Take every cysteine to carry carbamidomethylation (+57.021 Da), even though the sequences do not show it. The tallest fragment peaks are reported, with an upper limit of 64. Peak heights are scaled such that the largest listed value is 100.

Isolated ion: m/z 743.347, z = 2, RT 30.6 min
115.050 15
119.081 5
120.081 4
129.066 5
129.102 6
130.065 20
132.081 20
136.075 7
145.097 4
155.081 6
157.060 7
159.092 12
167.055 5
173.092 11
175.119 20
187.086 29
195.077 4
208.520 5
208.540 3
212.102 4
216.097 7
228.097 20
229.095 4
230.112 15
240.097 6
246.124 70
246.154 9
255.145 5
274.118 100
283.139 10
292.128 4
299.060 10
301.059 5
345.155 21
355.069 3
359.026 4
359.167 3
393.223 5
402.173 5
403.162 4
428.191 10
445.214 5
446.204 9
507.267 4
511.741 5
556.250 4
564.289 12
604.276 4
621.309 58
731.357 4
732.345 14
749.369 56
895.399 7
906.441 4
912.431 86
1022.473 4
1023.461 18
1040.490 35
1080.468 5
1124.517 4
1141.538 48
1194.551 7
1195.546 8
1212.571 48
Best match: SWATQYQGGNFAR
Conf.: 99%
Elemental formula: C66H92N20O20
Theoretical neutral mass: 1484.6797 Da
Precursor neutral mass: 1484.679 Da
Matched peaks: [(274.118, "b2"), (912.431, "y8"), (246.124, "a2"), (621.309, "y6"), (749.369, "y7"), (1141.538, "y10"), (1212.571, "y11"), (1040.490, "y9"), (345.155, "b3"), (175.119, "y1"), (1023.461, "y9-NH3"), (230.112, "internal-TQ"), (115.050, "internal-GG"), (732.345, "y7-NH3"), (564.289, "y5"), (159.092, "W immonium"), (173.092, "internal-AT"), (428.191, "b4-H2O"), (446.204, "b4"), (246.154, "y2"), (1195.546, "y11-NH3"), (136.075, "Y immonium"), (895.399, "y8-NH3"), (155.081, "internal-AT-H2O"), (393.223, "y3"), (292.128, "internal-QY"), (1124.517, "y10-NH3"), (507.267, "y4"), (120.081, "F immonium"), (212.102, "internal-TQ-H2O"), (229.095, "internal-GGN"), (556.250, "b5-H2O"), (145.097, "internal-AT-CO")]

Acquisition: Protease used: trypsin. Precursors were fragmented using HCD; instrument: Q Exactive.